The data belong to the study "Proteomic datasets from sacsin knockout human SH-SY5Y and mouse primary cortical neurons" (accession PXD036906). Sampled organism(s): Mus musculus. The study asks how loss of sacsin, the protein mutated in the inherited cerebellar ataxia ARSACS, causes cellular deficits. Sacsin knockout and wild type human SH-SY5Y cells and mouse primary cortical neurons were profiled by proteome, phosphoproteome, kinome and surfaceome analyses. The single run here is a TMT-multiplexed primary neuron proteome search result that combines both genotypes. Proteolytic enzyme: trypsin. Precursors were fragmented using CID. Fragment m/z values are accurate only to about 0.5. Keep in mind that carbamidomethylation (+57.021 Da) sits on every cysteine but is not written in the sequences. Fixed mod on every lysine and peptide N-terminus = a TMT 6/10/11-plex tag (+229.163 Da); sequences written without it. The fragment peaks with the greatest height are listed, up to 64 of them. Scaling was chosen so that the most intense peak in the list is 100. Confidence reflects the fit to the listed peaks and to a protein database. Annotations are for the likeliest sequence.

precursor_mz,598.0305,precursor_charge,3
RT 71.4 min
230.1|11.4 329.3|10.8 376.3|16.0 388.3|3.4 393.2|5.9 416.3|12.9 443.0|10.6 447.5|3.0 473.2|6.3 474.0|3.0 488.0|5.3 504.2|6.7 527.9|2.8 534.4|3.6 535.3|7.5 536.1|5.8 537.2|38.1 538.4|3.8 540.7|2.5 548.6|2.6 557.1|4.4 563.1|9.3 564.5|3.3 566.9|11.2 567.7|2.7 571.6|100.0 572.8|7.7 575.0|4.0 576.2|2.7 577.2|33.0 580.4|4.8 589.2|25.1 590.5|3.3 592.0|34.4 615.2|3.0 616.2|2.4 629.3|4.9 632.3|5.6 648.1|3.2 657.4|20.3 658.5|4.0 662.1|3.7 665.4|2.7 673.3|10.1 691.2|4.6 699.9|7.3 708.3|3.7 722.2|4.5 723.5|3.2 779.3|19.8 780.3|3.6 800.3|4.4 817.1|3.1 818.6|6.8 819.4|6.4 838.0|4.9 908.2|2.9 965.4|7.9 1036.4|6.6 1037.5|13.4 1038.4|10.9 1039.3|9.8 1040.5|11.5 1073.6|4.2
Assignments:
y1 376.3
y3 665.4
y6^2 504.2
b4^2 443.0
b6^2 564.5
precursor-H2O^3 592.0
First choice: KVVVWGECK (0.90)
PTMs: only the fixed ones; Molecular formula: C74[13C]12H141N16[15N]3O19S; Share of listed intensity explained: 12%; Organism: Mus musculus; Measured neutral mass: 1791.070 Da; Stretches of unproven order: K1-V3, W5-G6, E7-C8